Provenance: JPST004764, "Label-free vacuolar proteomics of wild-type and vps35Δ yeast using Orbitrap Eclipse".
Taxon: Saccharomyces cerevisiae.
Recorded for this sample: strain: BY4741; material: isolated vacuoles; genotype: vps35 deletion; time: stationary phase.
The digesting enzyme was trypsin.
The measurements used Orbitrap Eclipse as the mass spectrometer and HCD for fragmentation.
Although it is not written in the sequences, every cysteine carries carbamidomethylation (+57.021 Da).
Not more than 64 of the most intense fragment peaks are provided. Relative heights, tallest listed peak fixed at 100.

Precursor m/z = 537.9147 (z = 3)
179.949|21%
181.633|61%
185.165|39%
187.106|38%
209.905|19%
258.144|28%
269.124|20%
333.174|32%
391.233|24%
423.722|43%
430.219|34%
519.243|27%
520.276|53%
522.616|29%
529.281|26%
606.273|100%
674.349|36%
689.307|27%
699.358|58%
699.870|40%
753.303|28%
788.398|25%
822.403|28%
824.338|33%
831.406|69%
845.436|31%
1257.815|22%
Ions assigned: 606.27 y6, 520.28 b4, 674.35 b6, 430.22 b8++, 824.34 y8, 333.17 y3, 753.30 y7, 258.14 y2-H2O, 689.31 y7-CH4SO, 519.24 y5, 788.40 b7, 391.23 b3, 269.12 int. PGN
Proposed sequence: KYVEPGNAM[Oxidation]SGEGEK, probability 99%
Chemical formula: C67H106N18O26S
Precursor error: -1.5 ppm
Protein: SRP-independent targeting protein 3 (PHO88, P38264)
Location: 64-78
Precursor neutral mass: 1610.722 Da